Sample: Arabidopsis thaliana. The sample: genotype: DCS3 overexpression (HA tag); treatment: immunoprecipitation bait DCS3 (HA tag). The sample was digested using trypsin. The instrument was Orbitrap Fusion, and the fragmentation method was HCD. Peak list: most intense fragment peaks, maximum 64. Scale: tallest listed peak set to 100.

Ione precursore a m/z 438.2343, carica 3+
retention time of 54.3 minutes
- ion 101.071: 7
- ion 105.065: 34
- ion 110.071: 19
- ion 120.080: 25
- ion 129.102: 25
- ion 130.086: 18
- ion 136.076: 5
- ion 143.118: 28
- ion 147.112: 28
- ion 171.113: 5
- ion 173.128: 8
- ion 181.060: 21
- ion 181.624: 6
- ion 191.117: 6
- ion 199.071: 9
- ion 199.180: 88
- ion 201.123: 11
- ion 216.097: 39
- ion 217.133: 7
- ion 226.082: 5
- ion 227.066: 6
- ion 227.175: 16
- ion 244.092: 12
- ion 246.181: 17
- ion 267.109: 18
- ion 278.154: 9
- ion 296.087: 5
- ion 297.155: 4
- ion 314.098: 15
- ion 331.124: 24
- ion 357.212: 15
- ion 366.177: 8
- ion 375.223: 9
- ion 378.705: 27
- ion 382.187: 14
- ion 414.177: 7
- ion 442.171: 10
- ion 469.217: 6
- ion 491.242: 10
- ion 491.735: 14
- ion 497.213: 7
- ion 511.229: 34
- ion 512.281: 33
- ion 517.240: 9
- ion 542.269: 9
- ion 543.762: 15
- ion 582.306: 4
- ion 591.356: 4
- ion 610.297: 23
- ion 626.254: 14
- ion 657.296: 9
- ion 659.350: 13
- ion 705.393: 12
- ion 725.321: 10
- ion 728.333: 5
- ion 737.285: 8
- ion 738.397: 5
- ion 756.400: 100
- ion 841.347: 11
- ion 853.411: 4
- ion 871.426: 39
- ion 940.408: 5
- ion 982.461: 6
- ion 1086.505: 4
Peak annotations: Imm-Q (101.071) | Imm-H (110.071) | Imm-F (120.080) | y1-H2O (129.102) | y1-NH3 (130.086) | y1 (147.112) | internal LS-CO (173.128) | a2 (199.180) | internal LS (201.123) | internal SQ (216.097) | b2 (227.175) | internal QD (244.092) | y2 (246.181) | internal HE (267.109) | internal SQD (331.124) | y3-H2O (357.212) | internal HEV (366.177) | y3 (375.223) | y6^2 (378.705) | internal PFH (382.187) | internal FHE (414.177) | y8-H2O^2 (491.242) | y8-NH3^2 (491.735) | internal DPFH (497.213) | internal PFHE (511.229) | y4 (512.281) | y9^2 (543.762) | internal PFHEV (610.297) | y5 (659.350) | y6-H2O (738.397) | y6 (756.400) | y7-H2O (853.411) | y7 (871.426) | y8-NH3 (982.461)
Peptide: LLSQDPFHEVK (confident, 99%)
Chemical formula: C60H93N15O18
Precursor mass error: -0.9 ppm
Bond coverage: 8 of 10
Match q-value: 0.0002
Observed mass: 1311.681 Da
Stretches of unproven order: S3-Q4